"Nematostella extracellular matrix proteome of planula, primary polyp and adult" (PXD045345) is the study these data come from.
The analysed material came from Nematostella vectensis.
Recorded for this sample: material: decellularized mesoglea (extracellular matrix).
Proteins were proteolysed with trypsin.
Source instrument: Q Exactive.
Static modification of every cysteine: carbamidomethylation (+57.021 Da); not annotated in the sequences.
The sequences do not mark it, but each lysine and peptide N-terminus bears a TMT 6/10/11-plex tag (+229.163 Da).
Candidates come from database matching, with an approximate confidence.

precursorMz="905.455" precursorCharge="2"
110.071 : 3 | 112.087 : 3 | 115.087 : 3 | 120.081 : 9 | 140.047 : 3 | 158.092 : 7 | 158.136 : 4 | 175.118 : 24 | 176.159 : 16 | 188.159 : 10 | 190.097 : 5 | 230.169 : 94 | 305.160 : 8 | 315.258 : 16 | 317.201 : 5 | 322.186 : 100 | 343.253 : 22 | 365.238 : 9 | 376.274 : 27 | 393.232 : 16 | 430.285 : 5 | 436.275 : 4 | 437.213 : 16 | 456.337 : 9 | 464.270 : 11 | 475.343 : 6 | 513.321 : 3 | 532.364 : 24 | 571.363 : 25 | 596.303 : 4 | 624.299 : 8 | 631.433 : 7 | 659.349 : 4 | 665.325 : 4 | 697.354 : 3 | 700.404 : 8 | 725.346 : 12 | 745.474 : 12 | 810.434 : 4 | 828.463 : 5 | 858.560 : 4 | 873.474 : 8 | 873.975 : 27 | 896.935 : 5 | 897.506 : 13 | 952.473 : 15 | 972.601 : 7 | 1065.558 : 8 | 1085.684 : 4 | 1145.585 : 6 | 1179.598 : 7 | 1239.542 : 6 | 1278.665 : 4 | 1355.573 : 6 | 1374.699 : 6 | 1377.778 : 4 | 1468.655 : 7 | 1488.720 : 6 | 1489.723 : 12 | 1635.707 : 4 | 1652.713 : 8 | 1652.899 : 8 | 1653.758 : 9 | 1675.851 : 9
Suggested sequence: LLDEQSTQ(+0.98)IDDFR
Reliability: 95%
Formula: C75[13C]4H125N18[15N]O29; From protein: Tropomyosin (NEMVEDRAFT_v1g109978, A7S9G3); Residues: 210-222; Observed mass: 1808.895 Da; Stretches of unproven order: S6-Q8, I9-D10
Explained peaks: 322.186 [y2], 230.169 [tag ion], 571.363 [b3], 175.118 [y1], 343.253 [b1], 315.258 [a1], 437.213 [y3], 456.337 [b2], 120.081 [Imm-F], 700.404 [b4], 305.160 [y2-NH3], 158.092 [y1-NH3], 1145.585 [b8], 1239.542 [y10], 1488.720 [b11], 896.935 [p-NH3++], 828.463 [b5], 665.325 [y5], 112.087 [Imm-R-NH3]